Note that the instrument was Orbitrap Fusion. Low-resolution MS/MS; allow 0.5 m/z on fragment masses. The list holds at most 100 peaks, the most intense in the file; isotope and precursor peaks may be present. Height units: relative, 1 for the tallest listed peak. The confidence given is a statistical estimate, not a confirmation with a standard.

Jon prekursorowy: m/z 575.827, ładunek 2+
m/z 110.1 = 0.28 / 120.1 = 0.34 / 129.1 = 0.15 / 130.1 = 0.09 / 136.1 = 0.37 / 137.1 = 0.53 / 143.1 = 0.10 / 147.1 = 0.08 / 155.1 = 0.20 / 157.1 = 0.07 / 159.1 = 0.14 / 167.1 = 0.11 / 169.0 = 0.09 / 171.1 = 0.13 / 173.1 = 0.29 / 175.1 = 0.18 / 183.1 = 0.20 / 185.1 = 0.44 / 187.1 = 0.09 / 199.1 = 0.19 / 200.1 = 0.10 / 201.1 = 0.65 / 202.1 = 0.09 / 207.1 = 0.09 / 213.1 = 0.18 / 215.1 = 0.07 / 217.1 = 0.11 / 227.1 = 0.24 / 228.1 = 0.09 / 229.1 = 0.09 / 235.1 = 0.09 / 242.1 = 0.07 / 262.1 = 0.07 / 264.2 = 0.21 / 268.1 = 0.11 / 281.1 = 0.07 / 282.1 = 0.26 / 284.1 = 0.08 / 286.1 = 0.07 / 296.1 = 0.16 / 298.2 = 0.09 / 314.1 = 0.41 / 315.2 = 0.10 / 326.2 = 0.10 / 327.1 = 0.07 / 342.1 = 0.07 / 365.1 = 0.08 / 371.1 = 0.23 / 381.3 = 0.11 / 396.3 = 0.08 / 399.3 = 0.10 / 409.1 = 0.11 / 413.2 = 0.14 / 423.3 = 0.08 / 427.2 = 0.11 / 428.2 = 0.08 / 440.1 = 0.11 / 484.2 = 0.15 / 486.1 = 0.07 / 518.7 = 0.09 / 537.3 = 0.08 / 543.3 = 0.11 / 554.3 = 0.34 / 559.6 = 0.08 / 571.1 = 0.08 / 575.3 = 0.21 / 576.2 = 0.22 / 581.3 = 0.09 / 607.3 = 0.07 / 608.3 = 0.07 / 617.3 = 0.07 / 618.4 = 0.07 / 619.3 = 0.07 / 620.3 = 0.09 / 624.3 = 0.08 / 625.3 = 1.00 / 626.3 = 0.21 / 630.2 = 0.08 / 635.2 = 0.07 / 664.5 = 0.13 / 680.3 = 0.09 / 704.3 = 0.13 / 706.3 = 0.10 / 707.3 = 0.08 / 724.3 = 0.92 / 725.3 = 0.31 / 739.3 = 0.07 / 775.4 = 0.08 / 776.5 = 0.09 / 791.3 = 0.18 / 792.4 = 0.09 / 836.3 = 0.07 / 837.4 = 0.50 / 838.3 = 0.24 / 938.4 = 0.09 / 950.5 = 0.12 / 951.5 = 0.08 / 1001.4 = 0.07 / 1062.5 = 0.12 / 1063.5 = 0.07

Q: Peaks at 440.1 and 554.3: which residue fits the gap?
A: The difference is 114.2, which corresponds to asparagine (N), residue mass 114.0.

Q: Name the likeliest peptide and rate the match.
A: EALLVANGTPR[Label:13C(6)15N(4)]
Certainty: 0.99

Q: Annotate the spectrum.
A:
y1-H2O	167.1
a2	173.1
b2-H2O	183.1
y1	185.1
b2	201.1
y2-H2O	264.2
y2	282.1
a3	286.1
b3-H2O	296.1
b3	314.1
a4	399.3
b4-H2O	409.1
b4	427.2
y4	440.1
y5-NH3	537.3
y5	554.3
y6-H2O	607.3
y6	625.3
y6 isotope	626.3
y7-H2O	706.3
y7	724.3
y7 isotope	725.3
y8	837.4
y8 isotope	838.3
y9	950.5
y9 isotope	951.5

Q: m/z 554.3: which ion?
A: mz=554.3; ion=y5; description=the last 5 residues (NGTPR), charge 1+

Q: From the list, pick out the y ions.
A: y1, y2, y4, y5, y6, y7, y8 and y9.

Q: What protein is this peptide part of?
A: Aldehyde dehydrogenase family 16 member A1 (ALDH16A1, Q8IZ83), residues 414 to 424.

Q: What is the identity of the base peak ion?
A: The signal at m/z 625.3 corresponds to y6, namely the last 6 residues (ANGTPR), charge 1+.